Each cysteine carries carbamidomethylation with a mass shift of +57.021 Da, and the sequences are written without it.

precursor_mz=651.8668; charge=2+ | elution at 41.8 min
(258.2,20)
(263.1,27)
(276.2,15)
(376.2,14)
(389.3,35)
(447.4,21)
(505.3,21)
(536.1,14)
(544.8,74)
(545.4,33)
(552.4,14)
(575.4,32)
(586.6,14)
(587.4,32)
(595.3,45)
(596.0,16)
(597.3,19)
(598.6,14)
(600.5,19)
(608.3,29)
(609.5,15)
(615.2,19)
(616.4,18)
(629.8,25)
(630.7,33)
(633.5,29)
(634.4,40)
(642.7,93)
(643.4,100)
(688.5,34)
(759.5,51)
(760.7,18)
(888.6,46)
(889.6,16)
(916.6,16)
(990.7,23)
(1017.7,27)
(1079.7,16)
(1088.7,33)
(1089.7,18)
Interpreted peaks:
m/z 447.4: y4+
m/z 575.4: y5+ +Q
m/z 688.5: y6+ +I
m/z 759.5: y7+ +A
m/z 888.6: y8+ +E
m/z 1017.7: y9+ +E
m/z 1088.7: y10+ +A
m/z 544.8: y10++
m/z 595.3: y11++ +T
m/z 597.3: b6-H2O+
m/z 258.2: a3+ or y2-NH3+
m/z 642.7: prec-H2O++
m/z 760.7: y7+ isotope
m/z 889.6: y8+ isotope
m/z 1089.7: y10+ isotope
Ranking:
1) LTAEEAIQTAKK - 99%
Chemical formula: C56H99N15O20 | Backbone bonds with an ion: 8 of 11 | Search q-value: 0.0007 | Protein's organism: Bacillus subtilis | Order taken from the database: T9-K12

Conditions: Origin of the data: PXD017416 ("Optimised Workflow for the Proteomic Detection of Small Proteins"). The sample was prepared from Bacillus subtilis subsp. subtilis str. 168. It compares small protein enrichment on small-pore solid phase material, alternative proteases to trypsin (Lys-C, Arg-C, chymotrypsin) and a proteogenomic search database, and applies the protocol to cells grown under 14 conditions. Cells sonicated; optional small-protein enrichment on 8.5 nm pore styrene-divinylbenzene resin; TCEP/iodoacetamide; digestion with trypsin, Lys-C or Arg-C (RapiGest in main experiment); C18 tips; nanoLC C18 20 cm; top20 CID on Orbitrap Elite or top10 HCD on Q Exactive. The sample: strain: 168 trp+; material: cells; extract: Lys-C digest; method: LTQ Orbitrap Elite, CID. The digest was prepared with trypsin. Ions fragmented via CID. Fragment m/z values are accurate only to about 0.5.